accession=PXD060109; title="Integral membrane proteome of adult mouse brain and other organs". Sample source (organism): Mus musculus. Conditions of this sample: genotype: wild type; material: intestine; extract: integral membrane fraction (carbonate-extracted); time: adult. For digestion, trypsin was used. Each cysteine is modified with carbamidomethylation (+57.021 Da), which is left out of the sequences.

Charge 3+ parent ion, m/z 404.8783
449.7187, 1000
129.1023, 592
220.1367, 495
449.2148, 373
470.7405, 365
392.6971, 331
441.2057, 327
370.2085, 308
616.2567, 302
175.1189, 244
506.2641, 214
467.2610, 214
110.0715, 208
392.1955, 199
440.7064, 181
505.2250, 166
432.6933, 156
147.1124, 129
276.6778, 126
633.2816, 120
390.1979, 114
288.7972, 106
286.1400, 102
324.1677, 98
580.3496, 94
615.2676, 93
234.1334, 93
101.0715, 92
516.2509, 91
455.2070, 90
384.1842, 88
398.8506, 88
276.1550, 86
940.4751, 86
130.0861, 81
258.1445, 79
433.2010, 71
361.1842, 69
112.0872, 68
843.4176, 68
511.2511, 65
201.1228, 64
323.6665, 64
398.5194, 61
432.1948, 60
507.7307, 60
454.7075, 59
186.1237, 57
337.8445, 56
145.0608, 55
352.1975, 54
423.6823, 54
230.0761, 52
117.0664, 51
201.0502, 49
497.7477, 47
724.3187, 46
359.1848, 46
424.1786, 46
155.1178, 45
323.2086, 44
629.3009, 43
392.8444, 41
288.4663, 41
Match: SGKPPLQN[+0.9840]NEK - 90%; or SGKPPLQNN[+0.9840]EK - 10%
The fragments leave the site open.
Mods: deamidation on N8; Chemical formula: C51H85N15O19; Calculated monoisotopic mass: 1211.6146 Da; Precursor error: -1.3 ppm; Explained intensity: 36%; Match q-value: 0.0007; Protein: ATP-binding cassette sub-family D member 3 (Abcd3, P55096); Order not fixed by the main ion series: S1-G2
Assignments, assuming the first: 101.0715 is imm. Q, 117.0664 is a(2), 129.1023 is y(1)-H2O, 130.0861 is y(1)-NH3, 145.0608 is b(2), 147.1124 is y(1), 234.1334 is b(5)^2+, 258.1445 is y(2)-H2O, 276.1550 is y(2), 323.2086 is KPP internal, 352.1975 is b(4)-H2O, 370.2085 is b(4), 390.1979 is y(3), 467.2610 is b(5), 470.7405 is y(8)^2+, 505.2250 is y(4), 580.3496 is b(6), 615.2676 is y(5)-H2O, 616.2567 is y(5)-NH3, 633.2816 is y(5), 843.4176 is y(7), 940.4751 is y(8)